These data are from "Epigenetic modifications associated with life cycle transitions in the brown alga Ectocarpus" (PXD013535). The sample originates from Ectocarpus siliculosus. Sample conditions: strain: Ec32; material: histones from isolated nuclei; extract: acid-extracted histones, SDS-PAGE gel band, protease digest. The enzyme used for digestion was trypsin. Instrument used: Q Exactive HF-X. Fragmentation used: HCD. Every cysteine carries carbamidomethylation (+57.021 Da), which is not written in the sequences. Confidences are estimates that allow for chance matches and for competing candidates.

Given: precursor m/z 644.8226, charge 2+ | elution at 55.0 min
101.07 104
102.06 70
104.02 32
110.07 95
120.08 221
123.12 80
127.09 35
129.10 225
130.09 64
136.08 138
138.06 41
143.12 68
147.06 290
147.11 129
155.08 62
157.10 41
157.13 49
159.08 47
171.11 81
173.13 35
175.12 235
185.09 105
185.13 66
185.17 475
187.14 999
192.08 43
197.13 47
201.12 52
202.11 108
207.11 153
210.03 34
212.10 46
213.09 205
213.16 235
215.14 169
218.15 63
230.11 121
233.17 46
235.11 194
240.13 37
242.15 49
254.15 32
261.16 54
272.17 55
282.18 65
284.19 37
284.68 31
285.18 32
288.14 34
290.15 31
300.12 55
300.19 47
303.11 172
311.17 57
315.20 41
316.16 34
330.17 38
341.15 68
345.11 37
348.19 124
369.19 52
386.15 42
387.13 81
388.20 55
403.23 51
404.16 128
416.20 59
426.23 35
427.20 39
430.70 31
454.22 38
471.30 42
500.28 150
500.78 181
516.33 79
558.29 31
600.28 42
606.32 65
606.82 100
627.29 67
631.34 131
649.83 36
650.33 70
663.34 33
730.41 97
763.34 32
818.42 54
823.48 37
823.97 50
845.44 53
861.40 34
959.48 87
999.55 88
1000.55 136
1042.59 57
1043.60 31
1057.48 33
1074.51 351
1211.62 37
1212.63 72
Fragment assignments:
187.14,a2
1074.51,y9
175.12,y1
215.14,b2
631.34,y5
730.41,y6
959.48,y8
845.44,y7
403.23,y3
197.13,b2-18
330.17,b3
345.11,internal DND
1057.48,y9-17
290.15,y2
Ranked matches:
- TIDNDVDIIDR 0.99
Modifications: none
Molecular formula: C53H89N15O22
Matched intensity: 25%
Cleavages seen: 8 of 10
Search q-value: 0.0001
From protein: Pyrophosphate-dependent phosphofructose kinase (Esi_0437_0013, D7G165)
Residues: 389-399
Species: Ectocarpus siliculosus
Neutral mass: 1287.631 Da
Residues whose order the peaks leave open: T1-I2, D7-I8